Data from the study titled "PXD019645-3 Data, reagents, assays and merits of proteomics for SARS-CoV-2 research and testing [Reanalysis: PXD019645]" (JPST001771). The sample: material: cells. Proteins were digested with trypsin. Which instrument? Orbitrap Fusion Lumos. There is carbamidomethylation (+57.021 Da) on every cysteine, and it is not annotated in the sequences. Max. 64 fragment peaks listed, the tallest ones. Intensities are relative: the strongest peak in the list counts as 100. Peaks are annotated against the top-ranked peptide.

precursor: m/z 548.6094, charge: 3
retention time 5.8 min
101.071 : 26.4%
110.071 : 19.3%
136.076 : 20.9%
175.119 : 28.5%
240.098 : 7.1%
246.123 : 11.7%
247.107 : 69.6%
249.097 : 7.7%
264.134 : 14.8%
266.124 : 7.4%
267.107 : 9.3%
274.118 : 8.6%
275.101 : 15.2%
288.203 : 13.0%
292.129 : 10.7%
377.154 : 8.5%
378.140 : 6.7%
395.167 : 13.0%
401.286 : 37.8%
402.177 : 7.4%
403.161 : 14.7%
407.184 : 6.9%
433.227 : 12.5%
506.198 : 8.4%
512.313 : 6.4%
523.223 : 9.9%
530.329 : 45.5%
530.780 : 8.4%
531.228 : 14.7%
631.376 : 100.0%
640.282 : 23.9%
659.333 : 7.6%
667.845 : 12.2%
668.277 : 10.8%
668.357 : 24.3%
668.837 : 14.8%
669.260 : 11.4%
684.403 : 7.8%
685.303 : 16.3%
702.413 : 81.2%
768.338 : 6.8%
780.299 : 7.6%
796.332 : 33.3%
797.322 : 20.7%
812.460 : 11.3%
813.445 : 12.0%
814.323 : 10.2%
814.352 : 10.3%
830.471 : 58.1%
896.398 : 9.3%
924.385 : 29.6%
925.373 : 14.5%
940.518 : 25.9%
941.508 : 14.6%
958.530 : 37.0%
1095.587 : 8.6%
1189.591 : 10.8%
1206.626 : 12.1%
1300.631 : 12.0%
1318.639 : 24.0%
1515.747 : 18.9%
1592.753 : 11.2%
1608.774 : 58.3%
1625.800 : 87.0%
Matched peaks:
  101.07 a1
  110.07 H immonium
  136.08 Y immonium
  175.12 y1
  249.10 int. EH-H2O
  264.13 a2
  266.12 int. HQ
  267.11 int. EH
  274.12 b2-H2O
  275.10 b2-NH3
  288.20 y2
  292.13 b2
  377.15 int. QEH-H2O
  395.17 int. QEH
  401.29 y3
  402.18 b3-H2O
  403.16 b3-NH3
  512.31 y4-H2O
  523.22 int. QEHQ
  530.33 y4
  631.38 y5
  667.85 y11-H2O++
  668.28 b5-H2O
  669.26 b5-NH3
  684.40 y6-H2O
  702.41 y6
  796.33 b6-H2O
  797.32 b6-NH3
  812.46 y7-H2O
  813.45 y7-NH3
  814.35 b6
  830.47 y7
  925.37 b7-NH3
  940.52 y8-H2O
  941.51 y8-NH3
  958.53 y8
  1095.59 y9
  1206.63 y10-H2O
  1515.75 y12
Match: QYQEHQQATELLR (prob. 99%)
Formula: C70H110N22O24 | Calculated monoisotopic mass: 1642.8063 Da | Mass error: +0.0 ppm | Bond coverage: 11 of 12 | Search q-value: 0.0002 | Neutral mass: 1642.806 Da